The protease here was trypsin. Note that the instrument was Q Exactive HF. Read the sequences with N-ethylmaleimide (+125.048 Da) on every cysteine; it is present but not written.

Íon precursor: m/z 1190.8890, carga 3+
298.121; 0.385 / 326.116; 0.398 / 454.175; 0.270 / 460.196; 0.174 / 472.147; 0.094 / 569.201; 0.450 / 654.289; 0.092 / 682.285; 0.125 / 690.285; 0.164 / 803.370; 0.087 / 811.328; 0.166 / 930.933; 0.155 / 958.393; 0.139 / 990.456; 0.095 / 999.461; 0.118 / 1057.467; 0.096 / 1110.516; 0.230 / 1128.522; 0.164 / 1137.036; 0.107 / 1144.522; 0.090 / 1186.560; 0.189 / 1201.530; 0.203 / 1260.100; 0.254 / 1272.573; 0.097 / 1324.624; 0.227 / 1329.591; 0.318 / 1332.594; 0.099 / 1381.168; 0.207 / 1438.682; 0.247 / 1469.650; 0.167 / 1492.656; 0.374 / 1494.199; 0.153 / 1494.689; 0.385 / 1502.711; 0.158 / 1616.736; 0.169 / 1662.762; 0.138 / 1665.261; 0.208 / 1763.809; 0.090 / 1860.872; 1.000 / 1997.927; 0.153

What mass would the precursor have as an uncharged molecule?
3569.645 Da = 3 × (m/z − 1.00728).

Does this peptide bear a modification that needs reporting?
The answer is no.

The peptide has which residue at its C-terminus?
Arginine, symbol R.

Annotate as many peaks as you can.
[(298.121, "internal-PC-CO"), (326.116, "internal-PC"), (454.175, "internal-PCQ"), (460.196, "y3"), (472.147, "internal-CQD"), (569.201, "internal-PCQD"), (682.285, "internal-PCQDL"), (690.285, "y5"), (803.370, "y6"), (811.328, "internal-PCQDLE"), (930.933, "y16 2+"), (990.456, "y17-H2O 2+"), (999.461, "y17 2+"), (1110.516, "y27 3+"), (1128.522, "y19-NH3 2+"), (1137.036, "y19 2+"), (1144.522, "y8"), (1186.560, "y20 2+"), (1201.530, "y9"), (1260.100, "y21 2+"), (1272.573, "y10"), (1324.624, "y22 2+"), (1329.591, "y11"), (1381.168, "y23 2+"), (1438.682, "y24 2+"), (1492.656, "y12"), (1494.199, "y25-NH3 2+"), (1494.689, "y25-NH3 2+ iso1"), (1502.711, "y25 2+"), (1616.736, "y26 2+"), (1662.762, "y14"), (1665.261, "y27 2+"), (1763.809, "y15"), (1860.872, "y16"), (1997.927, "y17")]

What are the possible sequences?
AGLPCQDLEFVQFHPTGIYGAGCLITEGCR
Confidence in the match: 0.99